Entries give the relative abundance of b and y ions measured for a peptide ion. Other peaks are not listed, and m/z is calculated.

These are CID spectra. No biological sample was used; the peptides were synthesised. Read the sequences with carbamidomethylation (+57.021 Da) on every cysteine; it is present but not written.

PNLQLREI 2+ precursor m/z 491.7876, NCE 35
212.103 : 71% b2
261.145 : 3% y2
325.187 : 37% b3
361.719 : 16% b6²⁺
386.240 : 3% y6²⁺
417.246 : 62% y3
426.240 : 68% b7²⁺
443.261 : 2% y7²⁺
453.246 : 24% b4
530.330 : 74% y4
566.330 : 9% b5
658.388 : 81% y5
722.431 : 18% b6
771.472 : 100% y6
851.473 : 11% b7
885.515 : 29% y7

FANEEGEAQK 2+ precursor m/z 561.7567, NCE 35
219.113 : 31% b2
275.171 : 5% y2
333.156 : 14% b3
346.208 : 24% y3
452.704 : 40% y8²⁺
462.198 : 27% b4
475.251 : 8% y4
532.273 : 68% y5
591.241 : 19% b5
648.262 : 3% b6
661.315 : 65% y6
777.305 : 8% b7
790.358 : 36% y7
848.342 : 4% b8
904.401 : 100% y8
975.438 : 8% y9
976.401 : 22% b9

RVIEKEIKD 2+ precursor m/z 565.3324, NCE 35
262.140 : 7% y2
369.261 : 3% b3
375.224 : 9% y3
378.224 : 2% b6²⁺
434.766 : 7% b7²⁺
487.282 : 2% y8²⁺
498.303 : 5% b4
498.814 : 100% b8²⁺
504.266 : 2% y4
626.398 : 7% b5
632.361 : 3% y5
755.441 : 23% b6
868.525 : 28% b7

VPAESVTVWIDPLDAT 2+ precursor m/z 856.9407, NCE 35
397.208 : 1% b4
516.266 : 5% y5
583.309 : 4% b6
631.293 : 17% y6
684.356 : 4% b7
744.377 : 5% y7
783.425 : 82% b8
930.457 : 100% y8
969.504 : 5% b9
1029.525 : 2% y9
1082.588 : 23% b10
1130.573 : 5% y10
1197.615 : 8% b11
1522.779 : 1% b14